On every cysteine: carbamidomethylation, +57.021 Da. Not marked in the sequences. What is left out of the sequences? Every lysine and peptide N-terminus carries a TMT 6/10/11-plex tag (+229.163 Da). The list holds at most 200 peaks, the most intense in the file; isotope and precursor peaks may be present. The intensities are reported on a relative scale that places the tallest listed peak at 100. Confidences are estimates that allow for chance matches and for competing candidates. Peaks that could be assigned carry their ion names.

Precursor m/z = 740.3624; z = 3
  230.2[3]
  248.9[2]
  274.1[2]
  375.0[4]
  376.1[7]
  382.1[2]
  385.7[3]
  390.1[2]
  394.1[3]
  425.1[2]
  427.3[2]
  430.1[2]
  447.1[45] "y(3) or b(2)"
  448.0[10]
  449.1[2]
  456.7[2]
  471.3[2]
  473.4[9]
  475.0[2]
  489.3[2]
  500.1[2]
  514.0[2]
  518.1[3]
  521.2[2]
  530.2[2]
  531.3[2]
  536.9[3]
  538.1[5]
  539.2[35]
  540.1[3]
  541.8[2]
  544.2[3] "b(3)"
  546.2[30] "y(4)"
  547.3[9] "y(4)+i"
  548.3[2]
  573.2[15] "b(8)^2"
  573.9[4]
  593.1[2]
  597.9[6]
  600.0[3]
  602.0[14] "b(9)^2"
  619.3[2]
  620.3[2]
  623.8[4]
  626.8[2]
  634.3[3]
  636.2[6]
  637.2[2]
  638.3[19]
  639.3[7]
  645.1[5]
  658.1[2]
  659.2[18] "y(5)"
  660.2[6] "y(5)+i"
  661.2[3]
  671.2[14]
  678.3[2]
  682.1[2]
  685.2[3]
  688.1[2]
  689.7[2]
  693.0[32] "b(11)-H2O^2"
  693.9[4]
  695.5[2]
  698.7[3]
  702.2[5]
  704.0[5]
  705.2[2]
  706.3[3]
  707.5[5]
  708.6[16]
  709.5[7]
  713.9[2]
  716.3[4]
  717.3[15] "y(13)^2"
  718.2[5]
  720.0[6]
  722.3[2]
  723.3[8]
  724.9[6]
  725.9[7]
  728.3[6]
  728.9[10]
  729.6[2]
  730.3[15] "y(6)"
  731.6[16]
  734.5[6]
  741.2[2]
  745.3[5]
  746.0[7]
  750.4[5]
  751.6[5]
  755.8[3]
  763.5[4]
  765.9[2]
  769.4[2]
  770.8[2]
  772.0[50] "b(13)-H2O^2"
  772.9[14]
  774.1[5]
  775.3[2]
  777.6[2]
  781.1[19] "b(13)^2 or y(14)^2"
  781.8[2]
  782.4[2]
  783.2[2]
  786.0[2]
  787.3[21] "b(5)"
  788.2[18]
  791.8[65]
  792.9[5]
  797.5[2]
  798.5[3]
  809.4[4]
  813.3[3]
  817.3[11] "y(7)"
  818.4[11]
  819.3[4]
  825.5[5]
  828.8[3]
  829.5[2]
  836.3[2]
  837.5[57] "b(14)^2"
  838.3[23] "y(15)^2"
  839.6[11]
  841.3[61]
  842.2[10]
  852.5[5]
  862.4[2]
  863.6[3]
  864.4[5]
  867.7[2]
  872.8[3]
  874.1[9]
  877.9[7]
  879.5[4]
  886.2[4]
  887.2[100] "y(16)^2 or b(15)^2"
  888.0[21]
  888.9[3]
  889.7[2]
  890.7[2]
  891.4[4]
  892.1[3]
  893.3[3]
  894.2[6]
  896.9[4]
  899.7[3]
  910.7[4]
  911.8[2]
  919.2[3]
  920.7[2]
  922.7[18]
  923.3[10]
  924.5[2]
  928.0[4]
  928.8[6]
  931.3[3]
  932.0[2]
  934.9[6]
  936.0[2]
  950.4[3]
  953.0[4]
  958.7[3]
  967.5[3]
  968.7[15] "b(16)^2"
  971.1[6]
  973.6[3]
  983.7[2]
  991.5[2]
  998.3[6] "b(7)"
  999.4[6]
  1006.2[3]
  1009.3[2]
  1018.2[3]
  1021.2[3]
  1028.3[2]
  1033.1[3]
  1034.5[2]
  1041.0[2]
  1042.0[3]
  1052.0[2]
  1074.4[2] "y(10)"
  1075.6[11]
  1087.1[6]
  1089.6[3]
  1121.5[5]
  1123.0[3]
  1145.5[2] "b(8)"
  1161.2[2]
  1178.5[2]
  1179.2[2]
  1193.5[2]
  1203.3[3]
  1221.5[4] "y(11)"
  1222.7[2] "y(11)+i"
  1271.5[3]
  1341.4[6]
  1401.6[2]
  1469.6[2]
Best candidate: GCPNEPNFGSLSALVYQH - firm
Modified residues: only the fixed ones
Theoretical neutral mass: 2218.0680 Da
Cleavages seen: 10 of 17
Organism: Homo sapiens
Precursor neutral mass: 2218.065 Da

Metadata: The sample comes from Homo sapiens. Proteolysis was carried out with trypsin. MS instrument: Orbitrap Fusion | fragmentation: CID. Fragment m/z values are accurate only to about 0.5.